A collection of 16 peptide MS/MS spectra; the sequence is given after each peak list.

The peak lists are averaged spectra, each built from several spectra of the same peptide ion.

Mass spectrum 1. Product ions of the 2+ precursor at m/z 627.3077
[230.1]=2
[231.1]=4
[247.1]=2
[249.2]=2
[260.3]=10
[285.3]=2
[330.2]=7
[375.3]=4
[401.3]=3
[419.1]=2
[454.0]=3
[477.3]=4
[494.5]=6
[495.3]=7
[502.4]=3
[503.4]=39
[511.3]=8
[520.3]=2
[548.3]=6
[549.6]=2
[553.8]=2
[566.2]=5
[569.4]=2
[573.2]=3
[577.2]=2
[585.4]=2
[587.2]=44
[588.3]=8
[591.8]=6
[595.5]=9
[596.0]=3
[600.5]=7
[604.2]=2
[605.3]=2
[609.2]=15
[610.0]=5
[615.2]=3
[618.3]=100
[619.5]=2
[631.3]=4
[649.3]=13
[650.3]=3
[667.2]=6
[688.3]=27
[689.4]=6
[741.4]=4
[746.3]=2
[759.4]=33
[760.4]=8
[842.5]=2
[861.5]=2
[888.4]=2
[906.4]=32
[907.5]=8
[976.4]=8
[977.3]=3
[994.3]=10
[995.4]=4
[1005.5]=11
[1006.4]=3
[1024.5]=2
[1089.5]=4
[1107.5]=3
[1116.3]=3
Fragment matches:
b2-H2O	231.1
b2	249.2
y2	260.3
b3-H2O	330.2
y3	375.3
b4-H2O	477.3
b4	495.3
y9++	503.4
b5-H2O	548.3
y10++	553.8
b5	566.2
y5-H2O	569.4
y5	587.2
y5 13C	588.3
precursor-H2O++	618.3
b6-H2O	649.3
b6-H2O 13C	650.3
b6	667.2
y6	688.3
y6 13C	689.4
y7-H2O	741.4
b7-H2O	746.3
y7	759.4
y7 13C	760.4
b8-H2O	861.5
y8-H2O	888.4
y8	906.4
y8 13C	907.5
b9-H2O	976.4
b9-H2O 13C	977.3
b9	994.3
b9 13C	995.4
y9	1005.5
y9 13C	1006.4
b10	1107.5
ID: FTVM[Oxidation]ATPDDLK [very high, 99%]
Calculated monoisotopic mass: 1252.6009 Da
Cleavages seen: 9 of 10

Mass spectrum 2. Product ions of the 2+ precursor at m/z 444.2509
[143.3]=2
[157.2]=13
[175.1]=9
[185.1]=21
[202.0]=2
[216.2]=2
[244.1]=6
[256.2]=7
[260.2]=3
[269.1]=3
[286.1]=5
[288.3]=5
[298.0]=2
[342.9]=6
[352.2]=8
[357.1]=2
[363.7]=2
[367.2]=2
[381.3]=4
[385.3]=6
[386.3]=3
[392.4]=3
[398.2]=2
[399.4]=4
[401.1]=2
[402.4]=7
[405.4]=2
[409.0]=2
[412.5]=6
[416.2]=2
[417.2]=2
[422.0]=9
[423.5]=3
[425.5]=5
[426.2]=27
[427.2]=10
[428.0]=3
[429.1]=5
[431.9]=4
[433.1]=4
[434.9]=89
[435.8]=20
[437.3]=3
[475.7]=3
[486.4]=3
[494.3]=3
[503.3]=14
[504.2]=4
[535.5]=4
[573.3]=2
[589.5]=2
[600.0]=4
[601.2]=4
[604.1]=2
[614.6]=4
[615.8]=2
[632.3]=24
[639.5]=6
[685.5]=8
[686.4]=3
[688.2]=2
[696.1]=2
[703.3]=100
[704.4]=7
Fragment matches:
a2 or y1-H2O	157.2
y1	175.1
b2	185.1
b3	256.2
y2	288.3
b4-H2O	367.2
precursor-H2O++	434.9
y4	503.3
y4 13C	504.2
y5	632.3
y6	703.3
y6 13C	704.4
ID: ALAETNIR [very high, 99%]
Calculated monoisotopic mass: 886.4872 Da
Cleavages seen: 5 of 7

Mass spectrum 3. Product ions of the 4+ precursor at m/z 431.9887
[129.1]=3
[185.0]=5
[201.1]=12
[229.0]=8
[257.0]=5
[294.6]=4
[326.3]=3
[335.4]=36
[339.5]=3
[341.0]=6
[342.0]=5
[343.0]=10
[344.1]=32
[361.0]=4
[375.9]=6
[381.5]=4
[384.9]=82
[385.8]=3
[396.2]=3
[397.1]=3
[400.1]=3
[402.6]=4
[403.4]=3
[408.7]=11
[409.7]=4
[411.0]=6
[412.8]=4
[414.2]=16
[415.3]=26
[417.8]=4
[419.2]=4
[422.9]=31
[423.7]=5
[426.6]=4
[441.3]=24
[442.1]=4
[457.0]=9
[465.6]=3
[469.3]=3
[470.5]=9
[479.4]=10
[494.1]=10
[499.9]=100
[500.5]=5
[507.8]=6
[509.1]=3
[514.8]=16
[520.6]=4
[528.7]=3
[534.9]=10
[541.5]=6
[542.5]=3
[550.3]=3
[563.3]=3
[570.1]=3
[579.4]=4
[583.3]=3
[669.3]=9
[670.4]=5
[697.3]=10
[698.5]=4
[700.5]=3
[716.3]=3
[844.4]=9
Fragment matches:
y1-H2O	129.1
a2	201.1
b2	229.0
y7++	335.4
y8++	384.9
b7++	422.9
y9++	441.3
y13+++	457.0
b8++	479.4
y14+++	499.9
y10++	514.8
b9++	528.7
b5	583.3
y7	669.3
y7 13C	670.4
b6	697.3
b7	844.4
ID: DLKPENFLVGASGHIK [very high, 99%]
Calculated monoisotopic mass: 1723.9257 Da
Cleavages seen: 7 of 15

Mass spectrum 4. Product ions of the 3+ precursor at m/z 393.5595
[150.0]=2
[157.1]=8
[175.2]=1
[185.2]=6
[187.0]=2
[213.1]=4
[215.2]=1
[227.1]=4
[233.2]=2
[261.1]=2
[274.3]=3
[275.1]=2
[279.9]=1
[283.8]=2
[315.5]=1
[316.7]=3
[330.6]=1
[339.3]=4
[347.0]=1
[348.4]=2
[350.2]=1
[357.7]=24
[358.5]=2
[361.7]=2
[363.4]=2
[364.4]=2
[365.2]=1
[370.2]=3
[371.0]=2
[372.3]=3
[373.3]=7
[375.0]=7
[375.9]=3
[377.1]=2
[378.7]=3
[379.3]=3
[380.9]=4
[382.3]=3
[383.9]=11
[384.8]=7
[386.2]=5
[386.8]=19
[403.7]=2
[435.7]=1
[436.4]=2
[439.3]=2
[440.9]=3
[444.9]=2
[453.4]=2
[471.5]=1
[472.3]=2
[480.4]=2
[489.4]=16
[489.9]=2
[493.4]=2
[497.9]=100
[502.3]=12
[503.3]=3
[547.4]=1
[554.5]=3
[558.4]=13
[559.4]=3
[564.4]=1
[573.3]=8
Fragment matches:
a2 or y1-H2O	157.1
b2	185.2
y2	274.3
y6++	372.3
y3	373.3
y7++	440.9
y8++	497.9
y4	502.3
y4 13C	503.3
y9++	554.5
ID: AINHLQEVVR [very high, 99%]
Calculated monoisotopic mass: 1177.6568 Da
Cleavages seen: 7 of 9

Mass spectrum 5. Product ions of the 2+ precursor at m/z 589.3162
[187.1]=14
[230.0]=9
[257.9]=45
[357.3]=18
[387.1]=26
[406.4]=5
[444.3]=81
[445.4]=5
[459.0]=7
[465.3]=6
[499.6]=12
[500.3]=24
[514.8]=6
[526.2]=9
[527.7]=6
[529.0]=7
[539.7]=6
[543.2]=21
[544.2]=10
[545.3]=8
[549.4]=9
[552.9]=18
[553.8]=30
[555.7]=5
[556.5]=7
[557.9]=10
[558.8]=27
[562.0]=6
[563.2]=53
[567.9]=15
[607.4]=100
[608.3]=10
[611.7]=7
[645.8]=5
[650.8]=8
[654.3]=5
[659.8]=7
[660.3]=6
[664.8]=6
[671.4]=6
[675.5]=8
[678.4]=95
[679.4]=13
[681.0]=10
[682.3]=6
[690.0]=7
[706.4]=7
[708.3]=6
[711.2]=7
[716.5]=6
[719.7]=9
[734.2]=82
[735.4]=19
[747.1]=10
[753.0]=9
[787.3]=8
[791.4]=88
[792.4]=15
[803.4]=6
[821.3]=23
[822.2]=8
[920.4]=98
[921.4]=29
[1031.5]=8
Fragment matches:
a2	230.0
b2	257.9
y3	357.3
b3	387.1
y4	444.3
y4 13C	445.4
b4	500.3
a5	543.2
y9++	553.8
y5	607.4
y5 13C	608.3
y6-H2O	660.3
y6	678.4
y6 13C	679.4
b6	734.2
y7	791.4
y7 13C	792.4
b7-H2O	803.4
b7	821.3
b7 13C	822.2
y8	920.4
y8 13C	921.4
b9	1031.5
ID: AWELAYSPLK [very high, 99%]
Calculated monoisotopic mass: 1176.6179 Da
Cleavages seen: 8 of 9

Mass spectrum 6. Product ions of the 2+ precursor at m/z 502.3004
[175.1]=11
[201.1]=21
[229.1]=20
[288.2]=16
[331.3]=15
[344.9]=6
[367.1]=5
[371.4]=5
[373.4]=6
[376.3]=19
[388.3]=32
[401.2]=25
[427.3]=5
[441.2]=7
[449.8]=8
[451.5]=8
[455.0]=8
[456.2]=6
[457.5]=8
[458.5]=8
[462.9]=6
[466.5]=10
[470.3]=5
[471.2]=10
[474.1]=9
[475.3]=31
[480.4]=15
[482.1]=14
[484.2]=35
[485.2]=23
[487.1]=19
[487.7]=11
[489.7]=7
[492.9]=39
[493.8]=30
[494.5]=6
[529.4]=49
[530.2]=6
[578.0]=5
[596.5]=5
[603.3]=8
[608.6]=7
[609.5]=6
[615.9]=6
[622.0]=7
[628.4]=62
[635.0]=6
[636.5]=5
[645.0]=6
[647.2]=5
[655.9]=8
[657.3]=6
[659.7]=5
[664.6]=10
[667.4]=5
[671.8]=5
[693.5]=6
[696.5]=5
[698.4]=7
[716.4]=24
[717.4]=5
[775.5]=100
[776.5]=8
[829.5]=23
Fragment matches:
y1	175.1
a2	201.1
b2	229.1
y2	288.2
b3	376.3
y6++	388.3
y3	401.2
b4	475.3
precursor-H2O++	492.9
y4	529.4
b5	603.3
y5	628.4
b6-H2O	698.4
b6	716.4
b6 13C	717.4
y6	775.5
y6 13C	776.5
b7	829.5
ID: DLFVQLLR [very high, 99%]
Calculated monoisotopic mass: 1002.5862 Da
Cleavages seen: 6 of 7

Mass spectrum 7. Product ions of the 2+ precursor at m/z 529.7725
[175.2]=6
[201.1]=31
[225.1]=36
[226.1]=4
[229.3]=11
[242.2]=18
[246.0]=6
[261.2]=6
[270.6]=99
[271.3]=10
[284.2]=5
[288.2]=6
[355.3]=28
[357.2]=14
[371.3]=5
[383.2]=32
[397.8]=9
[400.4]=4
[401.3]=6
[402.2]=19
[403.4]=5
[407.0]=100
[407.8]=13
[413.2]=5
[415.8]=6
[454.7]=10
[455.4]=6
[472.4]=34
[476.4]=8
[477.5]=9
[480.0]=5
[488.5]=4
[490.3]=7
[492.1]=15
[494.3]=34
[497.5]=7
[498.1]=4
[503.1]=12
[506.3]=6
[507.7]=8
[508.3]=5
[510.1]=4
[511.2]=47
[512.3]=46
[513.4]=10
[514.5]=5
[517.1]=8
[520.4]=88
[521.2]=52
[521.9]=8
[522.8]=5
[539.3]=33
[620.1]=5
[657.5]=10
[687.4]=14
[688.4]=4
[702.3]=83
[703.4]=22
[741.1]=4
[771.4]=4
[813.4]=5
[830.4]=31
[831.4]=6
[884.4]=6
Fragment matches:
y1	175.2
a2	201.1
b2	229.3
y4++	270.6
y2	288.2
b3	357.2
y3	402.2
y3 13C	403.4
y6++	415.8
y7++	472.4
y4	539.3
y5	702.3
y5 13C	703.4
b6	771.4
y6-NH3	813.4
y6	830.4
y6 13C	831.4
b7	884.4
ID: DIQYHNIR [very high, 99%]
Calculated monoisotopic mass: 1057.5305 Da
Cleavages seen: 7 of 7

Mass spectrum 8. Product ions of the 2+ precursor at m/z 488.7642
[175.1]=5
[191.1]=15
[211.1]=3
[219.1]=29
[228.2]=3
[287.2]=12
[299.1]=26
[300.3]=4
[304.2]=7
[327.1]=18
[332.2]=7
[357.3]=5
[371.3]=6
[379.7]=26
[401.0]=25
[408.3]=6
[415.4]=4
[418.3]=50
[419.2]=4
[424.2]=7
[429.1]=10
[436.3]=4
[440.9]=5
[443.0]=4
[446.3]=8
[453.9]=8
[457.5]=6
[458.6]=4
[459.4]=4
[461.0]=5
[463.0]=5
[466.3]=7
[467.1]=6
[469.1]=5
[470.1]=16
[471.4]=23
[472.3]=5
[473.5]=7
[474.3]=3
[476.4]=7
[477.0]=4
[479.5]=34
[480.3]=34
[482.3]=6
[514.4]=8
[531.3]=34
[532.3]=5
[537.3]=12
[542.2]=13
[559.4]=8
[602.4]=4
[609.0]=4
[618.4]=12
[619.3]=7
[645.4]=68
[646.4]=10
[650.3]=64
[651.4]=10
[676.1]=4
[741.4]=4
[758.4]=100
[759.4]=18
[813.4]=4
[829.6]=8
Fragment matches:
y1	175.1
a2	191.1
b2	219.1
y2-NH3	287.2
b3	332.2
y6++	379.7
y3	418.3
y3 13C	419.2
b4	446.3
precursor-H2O++	479.5
y4	531.3
y4 13C	532.3
b5	559.4
y5	645.4
y5 13C	646.4
y6-NH3	741.4
y6	758.4
y6 13C	759.4
ID: FALNLNER [very high, 99%]
Calculated monoisotopic mass: 975.5138 Da
Cleavages seen: 5 of 7

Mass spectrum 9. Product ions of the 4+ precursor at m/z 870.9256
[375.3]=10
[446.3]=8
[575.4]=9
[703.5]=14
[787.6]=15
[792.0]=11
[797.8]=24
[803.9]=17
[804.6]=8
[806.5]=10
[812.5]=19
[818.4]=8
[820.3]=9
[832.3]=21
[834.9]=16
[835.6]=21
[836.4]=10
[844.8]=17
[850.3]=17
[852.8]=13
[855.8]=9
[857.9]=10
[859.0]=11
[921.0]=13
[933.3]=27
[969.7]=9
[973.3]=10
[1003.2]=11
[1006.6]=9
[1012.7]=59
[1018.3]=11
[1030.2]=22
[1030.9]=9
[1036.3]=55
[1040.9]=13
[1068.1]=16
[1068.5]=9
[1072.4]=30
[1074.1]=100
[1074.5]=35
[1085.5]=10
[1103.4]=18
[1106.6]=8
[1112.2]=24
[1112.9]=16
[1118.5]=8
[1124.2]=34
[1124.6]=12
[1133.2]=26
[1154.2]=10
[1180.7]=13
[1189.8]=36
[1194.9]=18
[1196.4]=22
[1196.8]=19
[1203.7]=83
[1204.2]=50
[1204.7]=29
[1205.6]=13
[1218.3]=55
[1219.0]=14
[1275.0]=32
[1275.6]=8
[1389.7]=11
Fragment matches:
y3	375.3
y4	446.3
y5	575.4
y23+++	803.9
b23+++	812.5
y7	832.3
y8	933.3
b8	973.3
b28+++	1012.7
b18++	1018.3
b29+++	1036.3
b9	1072.4
b30+++	1074.1
y10-H2O	1085.5
y10	1103.4
y21++	1112.9
b21-H2O++	1124.2
b21++	1133.2
b22-H2O++	1180.7
b22++	1189.8
b23++	1218.3
b24++	1275.0
b26++	1389.7
ID: DAHLDYEEVPSVVFAHPEAGTIGLTEQEAIDK [very high, 99%]
Calculated monoisotopic mass: 3479.6733 Da
Cleavages seen: 14 of 31

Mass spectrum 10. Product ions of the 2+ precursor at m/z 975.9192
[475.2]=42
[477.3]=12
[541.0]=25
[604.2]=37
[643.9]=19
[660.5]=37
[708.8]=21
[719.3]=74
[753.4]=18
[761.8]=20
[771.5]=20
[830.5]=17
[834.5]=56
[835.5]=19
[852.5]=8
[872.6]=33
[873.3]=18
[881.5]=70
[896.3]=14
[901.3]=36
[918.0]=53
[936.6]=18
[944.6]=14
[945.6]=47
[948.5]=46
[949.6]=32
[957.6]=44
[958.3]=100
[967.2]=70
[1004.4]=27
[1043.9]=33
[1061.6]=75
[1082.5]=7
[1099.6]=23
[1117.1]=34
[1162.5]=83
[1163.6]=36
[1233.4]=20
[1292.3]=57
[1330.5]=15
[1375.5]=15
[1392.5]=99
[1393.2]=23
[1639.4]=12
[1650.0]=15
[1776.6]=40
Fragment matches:
y3	475.2
b5-H2O	541.0
y4	604.2
b6	660.5
y5	719.3
y12++	761.8
b7-H2O	771.5
y6	834.5
y6 13C	835.5
b8-NH3	873.3
precursor-H2O++	967.2
b9	1004.4
y8	1061.6
b10-H2O	1099.6
y9	1162.5
y9 13C	1163.6
b12-NH3	1330.5
y11-NH3	1375.5
y11	1392.5
b14	1639.4
b15	1776.6
ID: ATQEETETNLDDEYHR [very high, 99%]
Calculated monoisotopic mass: 1949.8239 Da
Cleavages seen: 12 of 15

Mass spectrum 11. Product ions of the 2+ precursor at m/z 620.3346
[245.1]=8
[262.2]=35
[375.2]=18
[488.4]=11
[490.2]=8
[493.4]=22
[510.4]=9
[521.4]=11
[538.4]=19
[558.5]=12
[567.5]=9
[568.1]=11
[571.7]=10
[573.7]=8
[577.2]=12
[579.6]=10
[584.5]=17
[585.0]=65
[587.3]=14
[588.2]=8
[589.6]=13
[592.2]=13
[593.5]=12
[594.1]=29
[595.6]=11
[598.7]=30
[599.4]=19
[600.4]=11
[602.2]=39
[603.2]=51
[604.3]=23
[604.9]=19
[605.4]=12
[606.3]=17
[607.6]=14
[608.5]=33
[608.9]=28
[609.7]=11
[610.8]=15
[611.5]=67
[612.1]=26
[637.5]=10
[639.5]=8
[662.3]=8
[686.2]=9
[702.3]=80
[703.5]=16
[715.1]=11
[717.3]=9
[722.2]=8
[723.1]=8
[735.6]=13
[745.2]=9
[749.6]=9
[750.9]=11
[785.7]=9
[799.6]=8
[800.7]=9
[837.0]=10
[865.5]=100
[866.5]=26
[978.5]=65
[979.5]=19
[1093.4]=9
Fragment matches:
b2-NH3	245.1
b2	262.2
b3	375.2
y4	488.4
y8++	490.2
a4	510.4
b4	538.4
y5	603.2
y5 13C	604.3
precursor-H2O++	611.5
b5	637.5
y6	702.3
y7	865.5
y7 13C	866.5
y8	978.5
y8 13C	979.5
b9	1093.4
ID: FNLYVDDLLK [very high, 99%]
Calculated monoisotopic mass: 1238.6547 Da
Cleavages seen: 6 of 9

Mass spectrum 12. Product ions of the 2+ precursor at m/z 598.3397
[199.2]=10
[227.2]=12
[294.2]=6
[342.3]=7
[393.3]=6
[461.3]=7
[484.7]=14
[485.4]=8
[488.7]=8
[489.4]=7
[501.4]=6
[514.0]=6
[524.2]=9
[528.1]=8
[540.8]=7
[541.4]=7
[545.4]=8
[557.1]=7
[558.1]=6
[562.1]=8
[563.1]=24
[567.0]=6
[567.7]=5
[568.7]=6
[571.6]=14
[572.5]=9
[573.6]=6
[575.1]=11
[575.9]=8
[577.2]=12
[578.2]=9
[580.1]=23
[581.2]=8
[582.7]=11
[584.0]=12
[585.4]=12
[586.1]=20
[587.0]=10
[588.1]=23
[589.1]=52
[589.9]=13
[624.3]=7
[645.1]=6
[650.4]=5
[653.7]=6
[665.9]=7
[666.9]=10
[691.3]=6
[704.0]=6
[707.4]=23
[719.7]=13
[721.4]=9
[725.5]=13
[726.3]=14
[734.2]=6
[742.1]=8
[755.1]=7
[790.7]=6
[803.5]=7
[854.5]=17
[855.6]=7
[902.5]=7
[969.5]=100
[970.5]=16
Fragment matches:
a2	199.2
b2	227.2
y2	294.2
b3	342.3
y3	393.3
a4	461.3
y9++	485.4
b4	489.4
precursor-H2O++	589.1
y6	650.4
y7	707.4
b8	803.5
y8	854.5
y8 13C	855.6
b9	902.5
y9	969.5
y9 13C	970.5
ID: IIDFGSAVVFK [very high, 99%]
Calculated monoisotopic mass: 1194.6649 Da
Cleavages seen: 6 of 10

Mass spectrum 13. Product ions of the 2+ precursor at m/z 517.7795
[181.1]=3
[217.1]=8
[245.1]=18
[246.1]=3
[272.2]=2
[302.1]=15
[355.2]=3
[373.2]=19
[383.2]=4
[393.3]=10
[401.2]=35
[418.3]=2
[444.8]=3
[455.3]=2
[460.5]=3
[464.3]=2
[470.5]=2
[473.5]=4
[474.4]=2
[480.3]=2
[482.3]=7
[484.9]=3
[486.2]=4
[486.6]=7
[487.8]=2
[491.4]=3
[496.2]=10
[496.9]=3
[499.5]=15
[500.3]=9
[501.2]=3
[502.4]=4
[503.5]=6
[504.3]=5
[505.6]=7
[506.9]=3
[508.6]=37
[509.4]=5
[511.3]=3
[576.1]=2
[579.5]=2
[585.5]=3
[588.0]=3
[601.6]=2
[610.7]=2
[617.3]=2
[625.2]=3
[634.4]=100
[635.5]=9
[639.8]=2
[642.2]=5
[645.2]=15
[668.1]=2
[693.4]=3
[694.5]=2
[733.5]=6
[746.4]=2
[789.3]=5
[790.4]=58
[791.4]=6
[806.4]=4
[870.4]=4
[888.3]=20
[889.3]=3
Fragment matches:
a2	217.1
b2	245.1
b3	302.1
a4	373.2
b4-H2O	383.2
y3	393.3
b4	401.2
b5-H2O	496.2
precursor-H2O++	508.6
b6-NH3	625.2
y5	634.4
y5 13C	635.5
y6	733.5
b7	789.3
y7	790.4
y7 13C	791.4
b8-H2O	870.4
ID: DEGVLQFVK [very high, 99%]
Calculated monoisotopic mass: 1033.5444 Da
Cleavages seen: 5 of 8

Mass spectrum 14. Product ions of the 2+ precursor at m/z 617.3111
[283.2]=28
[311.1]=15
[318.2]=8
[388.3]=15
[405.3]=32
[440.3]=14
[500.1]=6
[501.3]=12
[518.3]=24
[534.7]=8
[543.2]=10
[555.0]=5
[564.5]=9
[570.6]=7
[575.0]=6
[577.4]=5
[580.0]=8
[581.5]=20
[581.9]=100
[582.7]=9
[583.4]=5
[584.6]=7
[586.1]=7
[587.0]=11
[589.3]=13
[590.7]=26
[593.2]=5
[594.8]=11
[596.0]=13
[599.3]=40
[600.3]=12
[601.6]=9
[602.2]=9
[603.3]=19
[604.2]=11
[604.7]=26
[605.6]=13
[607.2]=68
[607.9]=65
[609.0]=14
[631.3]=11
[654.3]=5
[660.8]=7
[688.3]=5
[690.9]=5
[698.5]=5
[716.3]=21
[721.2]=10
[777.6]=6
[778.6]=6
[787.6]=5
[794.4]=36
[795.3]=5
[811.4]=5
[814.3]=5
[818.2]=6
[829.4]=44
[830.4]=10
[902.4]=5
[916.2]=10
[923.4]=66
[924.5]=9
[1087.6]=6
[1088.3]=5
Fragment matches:
a2	283.2
b2	311.1
y3	318.2
y4	405.3
b3	440.3
y5-NH3	501.3
y5	518.3
b4	603.3
precursor-H2O++	607.9
y6	631.3
a5	688.3
b5	716.3
y7	794.4
y7 13C	795.3
b6-H2O	811.4
b6	829.4
b6 13C	830.4
y8	923.4
y8 13C	924.5
b9	1087.6
ID: FYEYLLSGNK [very high, 99%]
Calculated monoisotopic mass: 1232.6077 Da
Cleavages seen: 7 of 9

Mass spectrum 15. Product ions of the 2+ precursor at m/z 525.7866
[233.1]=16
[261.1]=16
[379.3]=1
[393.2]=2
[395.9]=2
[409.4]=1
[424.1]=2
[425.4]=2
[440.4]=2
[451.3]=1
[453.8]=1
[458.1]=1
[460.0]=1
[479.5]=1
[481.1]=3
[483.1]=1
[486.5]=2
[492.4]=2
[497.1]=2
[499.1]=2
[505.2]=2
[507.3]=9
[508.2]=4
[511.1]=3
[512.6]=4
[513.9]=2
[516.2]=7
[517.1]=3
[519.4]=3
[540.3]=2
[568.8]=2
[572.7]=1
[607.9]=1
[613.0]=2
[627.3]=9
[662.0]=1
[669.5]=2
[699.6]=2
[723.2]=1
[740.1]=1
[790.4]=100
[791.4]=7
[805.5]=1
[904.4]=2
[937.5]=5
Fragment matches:
a2	233.1
b2	261.1
b4	511.1
y5	627.3
y6	790.4
y6 13C	791.4
y7	937.5
ID: IFYSFFVK [very high, 99%]
Calculated monoisotopic mass: 1049.5586 Da
Cleavages seen: 4 of 7

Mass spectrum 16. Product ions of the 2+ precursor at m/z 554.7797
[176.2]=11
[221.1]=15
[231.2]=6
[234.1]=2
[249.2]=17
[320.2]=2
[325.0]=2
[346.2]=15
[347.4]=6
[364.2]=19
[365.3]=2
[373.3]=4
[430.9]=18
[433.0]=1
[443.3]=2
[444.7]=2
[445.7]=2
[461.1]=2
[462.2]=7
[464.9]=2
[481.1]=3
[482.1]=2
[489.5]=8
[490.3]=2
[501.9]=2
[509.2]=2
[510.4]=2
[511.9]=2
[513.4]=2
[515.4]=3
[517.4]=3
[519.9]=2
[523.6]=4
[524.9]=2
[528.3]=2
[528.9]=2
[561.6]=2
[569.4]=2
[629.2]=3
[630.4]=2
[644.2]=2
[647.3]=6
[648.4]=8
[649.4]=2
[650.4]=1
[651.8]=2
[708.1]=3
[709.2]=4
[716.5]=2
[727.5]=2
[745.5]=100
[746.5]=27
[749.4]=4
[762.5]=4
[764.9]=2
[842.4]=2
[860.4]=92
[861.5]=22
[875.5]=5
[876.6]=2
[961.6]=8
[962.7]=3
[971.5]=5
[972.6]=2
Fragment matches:
a2	221.1
b2-H2O	231.2
y2	234.1
b2	249.2
b3-H2O	346.2
b3	364.2
b3 13C	365.3
y7++	373.3
y8++	430.9
b4-H2O	443.3
b4	461.1
y4	462.2
b6	647.3
y6	648.4
y6 13C	649.4
y7-H2O	727.5
y7	745.5
y7 13C	746.5
b7	762.5
y8	860.4
y8 13C	861.5
b8	875.5
b8 13C	876.6
y9	961.6
ID: FTDPSVDISK [very high, 99%]
Calculated monoisotopic mass: 1107.5448 Da
Cleavages seen: 7 of 9

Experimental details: The origin of the sample is Schizosaccharomyces pombe. Fragmentation: CID. The fragment scans are low resolution (about ±0.5 m/z).